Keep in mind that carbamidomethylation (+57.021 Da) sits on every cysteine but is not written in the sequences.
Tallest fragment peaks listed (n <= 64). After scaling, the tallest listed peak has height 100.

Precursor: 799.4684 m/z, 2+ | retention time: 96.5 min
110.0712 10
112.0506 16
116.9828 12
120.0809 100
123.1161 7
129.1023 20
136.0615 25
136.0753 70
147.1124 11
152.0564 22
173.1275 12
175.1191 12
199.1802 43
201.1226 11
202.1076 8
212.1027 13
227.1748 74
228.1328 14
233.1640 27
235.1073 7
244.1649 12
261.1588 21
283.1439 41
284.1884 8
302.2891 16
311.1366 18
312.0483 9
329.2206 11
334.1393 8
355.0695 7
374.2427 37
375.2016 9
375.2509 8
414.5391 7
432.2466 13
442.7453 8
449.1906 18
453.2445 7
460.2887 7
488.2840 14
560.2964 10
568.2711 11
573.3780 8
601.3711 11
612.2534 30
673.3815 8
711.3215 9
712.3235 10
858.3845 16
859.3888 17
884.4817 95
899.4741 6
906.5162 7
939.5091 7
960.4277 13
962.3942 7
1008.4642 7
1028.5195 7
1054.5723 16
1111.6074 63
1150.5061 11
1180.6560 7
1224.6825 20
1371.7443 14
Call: ILFLGGLPNLQDLGK
Probability correct: 0.75
Other contenders: none in contention
Matched peaks: 120.0809 = Imm-F; 129.1023 = y1-H2O; 147.1124 = y1; 199.1802 = a2; 212.1027 = internal PN; 227.1748 = b2; 228.1328 = internal NL; 233.1640 = internal LF-CO; 261.1588 = internal LF; 374.2427 = b3; 375.2016 = internal FLGG; 432.2466 = y4; 442.7453 = y8 2+; 453.2445 = internal PNLQ; 560.2964 = y5; 568.2711 = internal PNLQD; 573.3780 = a6; 601.3711 = b6; 673.3815 = y6; 884.4817 = y8; 1054.5723 = y10; 1111.6074 = y11; 1224.6825 = y12; 1371.7443 = y13

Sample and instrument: The proteins underwent trypsin digestion. The instrument in this experiment was Q Exactive HF-X; ions were fragmented by HCD.